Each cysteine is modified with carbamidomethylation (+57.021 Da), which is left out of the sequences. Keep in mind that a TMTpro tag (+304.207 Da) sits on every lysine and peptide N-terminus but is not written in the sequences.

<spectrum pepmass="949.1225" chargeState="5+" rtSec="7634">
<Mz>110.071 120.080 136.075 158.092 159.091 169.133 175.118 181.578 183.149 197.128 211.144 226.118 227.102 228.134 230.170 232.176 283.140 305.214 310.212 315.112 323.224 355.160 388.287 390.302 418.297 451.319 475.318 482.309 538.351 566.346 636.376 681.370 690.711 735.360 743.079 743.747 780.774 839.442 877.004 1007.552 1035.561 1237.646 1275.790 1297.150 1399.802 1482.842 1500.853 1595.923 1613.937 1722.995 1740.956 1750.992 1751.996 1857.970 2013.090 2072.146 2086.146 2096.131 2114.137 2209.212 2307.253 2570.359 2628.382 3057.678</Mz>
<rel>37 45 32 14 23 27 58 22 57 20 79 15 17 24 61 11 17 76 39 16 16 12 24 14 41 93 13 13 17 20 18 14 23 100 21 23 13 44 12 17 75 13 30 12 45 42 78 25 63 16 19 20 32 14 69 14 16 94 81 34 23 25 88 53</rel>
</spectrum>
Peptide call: EKEYLQTLHFDTLLDDGVINMSIPIVLPVSADDK, 0.90
Modifications: only the fixed ones | Chemical formula: C196[13C]21H349N43[15N]6O65S | Theoretical neutral mass: 4740.5757 Da | Bond coverage: 15 of 33 | Taxon: Mus musculus | Neutral mass: 4740.576 Da | Order taken from the database: E1-L5, F10-D11, G17-L27, P28-V29, S30-A31
Matched peaks:
| m/z | ion |
|---|---|
| 110.071 | Imm-H |
| 120.080 | Imm-F |
| 136.075 | Imm-Y |
| 169.133 | int(PV-CO) |
| 183.149 | int(IP-CO) |
| 197.128 | int(PV) |
| 211.144 | int(IP) |
| 228.134 | int(IN) |
| 305.214 | intact tag |
| 310.212 | int(PIV) |
| 451.319 | y1 |
| 566.346 | y2 |
| 636.376 | b5++ |
| 681.370 | y3 |
| 743.079 | b13+++ |
| 780.774 | b14+++ |
| 839.442 | y5 |
| 1035.561 | y7 |
| 1399.802 | b6 |
| 1482.842 | b7-H2O |
| 1500.853 | b7 |
| 1595.923 | b8-H2O |
| 1613.937 | b8 |
| 1722.995 | a9 |
| 1750.992 | b9 |
| 1751.996 | b9 iso1 |
| 2013.090 | b11 |
| 2086.146 | a12 |
| 2096.131 | b12-H2O |
| 2114.137 | b12 |
| 2209.212 | b13-H2O |
| 2570.359 | b16 |

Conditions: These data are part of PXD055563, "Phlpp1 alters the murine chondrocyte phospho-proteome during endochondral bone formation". The sample is from Mus musculus. Conditions of this sample: material: chondrocytes; extract: total protein (unenriched); fraction: 10. Protein cleavage by trypsin. The measurements were made on Orbitrap Fusion Lumos.